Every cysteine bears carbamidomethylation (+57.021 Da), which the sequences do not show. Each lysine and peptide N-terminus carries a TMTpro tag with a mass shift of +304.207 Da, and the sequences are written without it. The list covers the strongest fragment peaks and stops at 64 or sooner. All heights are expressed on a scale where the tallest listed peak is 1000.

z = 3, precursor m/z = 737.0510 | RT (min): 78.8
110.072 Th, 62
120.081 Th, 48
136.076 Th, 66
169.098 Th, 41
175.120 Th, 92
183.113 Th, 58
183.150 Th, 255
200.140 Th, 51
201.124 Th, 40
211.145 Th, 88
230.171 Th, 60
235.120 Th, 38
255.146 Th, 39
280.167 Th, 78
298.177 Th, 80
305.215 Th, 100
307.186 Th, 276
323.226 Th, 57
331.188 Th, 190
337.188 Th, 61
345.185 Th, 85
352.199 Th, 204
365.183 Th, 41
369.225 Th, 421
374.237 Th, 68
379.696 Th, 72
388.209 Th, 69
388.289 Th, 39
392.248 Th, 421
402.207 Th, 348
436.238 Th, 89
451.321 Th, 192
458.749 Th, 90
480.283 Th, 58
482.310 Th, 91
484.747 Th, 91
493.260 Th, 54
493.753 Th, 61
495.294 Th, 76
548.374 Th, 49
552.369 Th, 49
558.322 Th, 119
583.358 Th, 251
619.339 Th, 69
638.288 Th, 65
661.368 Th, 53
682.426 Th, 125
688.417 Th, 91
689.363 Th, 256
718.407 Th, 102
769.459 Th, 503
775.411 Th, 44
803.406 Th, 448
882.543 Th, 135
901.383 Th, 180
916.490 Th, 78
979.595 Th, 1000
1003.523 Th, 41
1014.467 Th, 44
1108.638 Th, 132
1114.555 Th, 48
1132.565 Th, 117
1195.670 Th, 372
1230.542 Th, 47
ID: SPS[Phospho]MNISEPISVTLPPR [medium] or S[Phospho]PSMNISEPISVTLPPR [very low]
The peaks do not settle the modification site.
Precursor neutral mass: 2208.131 Da
Assignments for the leading candidate:
m/z 175.120: y1+
m/z 183.113: IS-H2O internal
m/z 183.150: PI-CO internal
m/z 201.124: IS internal
m/z 211.145: PI internal
m/z 255.146: y2-NH3+
m/z 280.167: PIS-H2O internal
m/z 298.177: PIS internal
m/z 305.215: cleaved tag
m/z 352.199: y3-NH3+
m/z 369.225: y3+
m/z 392.248: b1+
m/z 482.310: y4+
m/z 558.322: b3-H3PO4+
m/z 583.358: y5+
m/z 638.288: b3-H2O+
m/z 682.426: y6+
m/z 689.363: b4-H3PO4+
m/z 769.459: y7+
m/z 803.406: b5-H3PO4+
m/z 882.543: y8+
m/z 901.383: b5+
m/z 916.490: b6-H3PO4+
m/z 979.595: y9+
m/z 1003.523: b7-H3PO4+
m/z 1014.467: b6+
m/z 1108.638: y10+
m/z 1132.565: b8-H3PO4+
m/z 1195.670: y11+
m/z 1230.542: b8+

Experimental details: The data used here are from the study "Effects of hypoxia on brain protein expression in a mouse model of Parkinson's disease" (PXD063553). organism=Mus musculus. Experimental condition: strain: C57BL/6J; material: substantia nigra; extract: phosphopeptide enrichment (Fe-NTA); method: TMTpro multiplex, Orbitrap LC-MS/MS; mixed conditions: alpha-synuclein monomer or preformed fibril injection, normoxia (21% oxygen) or hypoxia (11% oxygen). Enzyme: trypsin. For these spectra the fragmentation method was HCD.